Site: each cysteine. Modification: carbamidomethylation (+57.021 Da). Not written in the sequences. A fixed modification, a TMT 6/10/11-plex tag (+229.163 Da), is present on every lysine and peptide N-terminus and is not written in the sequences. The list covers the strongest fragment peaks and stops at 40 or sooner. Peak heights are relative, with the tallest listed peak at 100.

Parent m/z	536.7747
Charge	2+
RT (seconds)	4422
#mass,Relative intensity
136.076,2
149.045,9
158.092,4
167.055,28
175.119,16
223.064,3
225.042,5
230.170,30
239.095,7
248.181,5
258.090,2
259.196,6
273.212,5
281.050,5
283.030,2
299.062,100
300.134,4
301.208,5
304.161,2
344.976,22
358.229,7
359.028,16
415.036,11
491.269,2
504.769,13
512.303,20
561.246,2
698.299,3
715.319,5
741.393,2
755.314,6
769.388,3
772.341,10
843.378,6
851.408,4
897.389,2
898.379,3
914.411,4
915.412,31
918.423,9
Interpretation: AGPGPCER, very high, 99%
Elemental formula: C41[13C]4H74N13[15N]O14S; Theoretical neutral mass: 1071.5334 Da; Intensity explained: 28%; Backbone bonds with an ion: 5 of 7; Protein's organism: Homo sapiens
Fragment matches: 158.092 -> y1-NH3 | 175.119 -> y1 | 230.170 -> intact tag | 273.212 -> a1 | 301.208 -> b1 | 304.161 -> y2 | 358.229 -> b2 | 512.303 -> b4 | 561.246 -> y4 | 698.299 -> y6-NH3 | 715.319 -> y6 | 741.393 -> a6 | 755.314 -> y7-NH3 | 769.388 -> b6 | 772.341 -> y7

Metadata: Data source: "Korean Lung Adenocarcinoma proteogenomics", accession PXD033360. The biological material was derived from Homo sapiens. Sample details: material: lung tissue; clinical group: never-smoker lung adenocarcinoma without EGFR or ALK alteration; extract: tryptic peptides, high-pH reversed-phase fraction, global proteome; fraction: 18. Digestion protease: trypsin. Acquisition details: instrument Q Exactive, fragmentation HCD.